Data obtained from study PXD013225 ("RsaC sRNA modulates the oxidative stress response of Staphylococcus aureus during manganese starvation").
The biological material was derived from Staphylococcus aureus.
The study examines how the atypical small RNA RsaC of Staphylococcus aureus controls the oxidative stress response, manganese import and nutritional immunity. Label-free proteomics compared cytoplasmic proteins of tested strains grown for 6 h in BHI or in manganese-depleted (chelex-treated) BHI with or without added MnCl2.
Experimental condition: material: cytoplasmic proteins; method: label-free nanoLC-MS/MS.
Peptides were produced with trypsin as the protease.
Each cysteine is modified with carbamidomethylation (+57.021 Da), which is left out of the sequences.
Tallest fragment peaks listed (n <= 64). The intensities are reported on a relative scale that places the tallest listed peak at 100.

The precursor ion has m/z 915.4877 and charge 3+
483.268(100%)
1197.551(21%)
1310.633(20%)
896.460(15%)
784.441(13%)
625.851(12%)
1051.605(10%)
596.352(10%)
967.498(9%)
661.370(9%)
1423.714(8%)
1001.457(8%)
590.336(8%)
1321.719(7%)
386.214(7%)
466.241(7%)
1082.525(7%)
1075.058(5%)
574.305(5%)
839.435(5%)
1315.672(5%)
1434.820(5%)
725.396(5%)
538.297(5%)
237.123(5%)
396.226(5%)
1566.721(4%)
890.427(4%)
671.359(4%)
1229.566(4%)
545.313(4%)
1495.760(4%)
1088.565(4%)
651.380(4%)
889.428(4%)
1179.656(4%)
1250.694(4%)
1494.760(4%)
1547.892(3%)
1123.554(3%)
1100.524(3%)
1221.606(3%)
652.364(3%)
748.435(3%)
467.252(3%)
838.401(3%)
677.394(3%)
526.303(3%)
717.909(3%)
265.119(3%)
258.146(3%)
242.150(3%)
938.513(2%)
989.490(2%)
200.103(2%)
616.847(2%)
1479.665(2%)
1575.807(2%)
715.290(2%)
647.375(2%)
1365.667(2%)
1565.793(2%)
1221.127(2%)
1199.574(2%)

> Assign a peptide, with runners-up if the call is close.
LGSMGKPLPGIQAAIIDDAGNELPPNR
How sure: 99%

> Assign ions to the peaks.
200.103 int. QA
242.150 int. IQ
258.146 b(3)
386.214 y(3)
396.226 int. PGIQ
466.241 y(4)-NH3
483.268 y(4)
526.303 b(11) 2+
538.297 int. PGIQAA
574.305 b(6)
590.336 b(12) 2+
596.352 y(5)
616.847 b(13)-H2O 2+
625.851 b(13) 2+
652.364 b(14)-H2O 2+
661.370 b(14) 2+
671.359 b(7)
717.909 b(15) 2+
725.396 y(6)
784.441 b(8)
839.435 y(7)
896.460 y(8)
938.513 b(10)
967.498 y(9)
1051.605 b(11)
1075.058 b(22) 2+
1082.525 y(10)
1179.656 b(12)
1197.551 y(11)
1250.694 b(13)
1310.633 y(12)
1321.719 b(14)
1423.714 y(13)
1434.820 b(15)
1494.760 y(14)
1495.760 y(14) isotope
1547.892 b(16)
1565.793 y(15)

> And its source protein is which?
Putative long chain fatty acid-CoA ligase VraA (acsA_1, A0A6N2Y921), residues 374 to 400 (not unique: other genes encoding it, 4).